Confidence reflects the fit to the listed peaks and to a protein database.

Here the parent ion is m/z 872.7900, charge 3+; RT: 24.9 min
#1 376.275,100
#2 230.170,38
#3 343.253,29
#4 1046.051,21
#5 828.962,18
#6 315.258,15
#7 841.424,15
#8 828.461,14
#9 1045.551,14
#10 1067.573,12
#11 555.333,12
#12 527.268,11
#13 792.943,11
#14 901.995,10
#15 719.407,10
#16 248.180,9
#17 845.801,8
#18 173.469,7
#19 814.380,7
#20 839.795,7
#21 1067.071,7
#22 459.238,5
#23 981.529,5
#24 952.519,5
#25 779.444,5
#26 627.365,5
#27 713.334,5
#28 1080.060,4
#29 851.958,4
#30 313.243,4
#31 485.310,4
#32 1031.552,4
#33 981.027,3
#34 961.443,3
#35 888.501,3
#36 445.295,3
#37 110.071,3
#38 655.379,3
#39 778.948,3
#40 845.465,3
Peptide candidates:
1. [+229.1629]-IPDGK[+229.1629]PENQFAFTGEC[+47.9847]K[+229.1629], 90%
PTMs: a TMT 6/10/11-plex tag on the N-terminus, a TMT 6/10/11-plex tag on K5, trioxidation on C16 and a TMT 6/10/11-plex tag on K17; Elemental formula: C107[13C]12H185N24[15N]3O36S; Theoretical neutral mass: 2615.3510 Da; Cleavages seen: 12 of 16; Species: Chaetomium thermophilum; Measured neutral mass: 2615.348 Da
Identified fragments:
376.275 → y1
230.170 → tag ion
343.253 → b1
1046.051 → b15++ isotope
828.962 → b11++ isotope
315.258 → a1
828.461 → b11++
1045.551 → b15++
555.333 → b3
527.268 → y2
792.943 → b10++
901.995 → b12++
719.407 → b9++
814.380 → y5
981.529 → b14++ isotope
952.519 → b13++
627.365 → int(PDGK[+229.1629])
713.334 → y4
485.310 → b5++
981.027 → b14++
961.443 → y6
655.379 → b8++

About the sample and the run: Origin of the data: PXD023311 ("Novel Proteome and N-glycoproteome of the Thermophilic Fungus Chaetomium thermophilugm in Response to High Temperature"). Organism: Thermochaetoides thermophila. Experimental condition: strain: CGMCC 3.17990; material: mycelium; medium: CCM medium; time: 3 days growth; temperature: 30, 50 and 55 °C mixed in one TMT set; fraction: 17. Cleaved with trypsin. Fragmentation by HCD; spectra measured on Q Exactive Plus.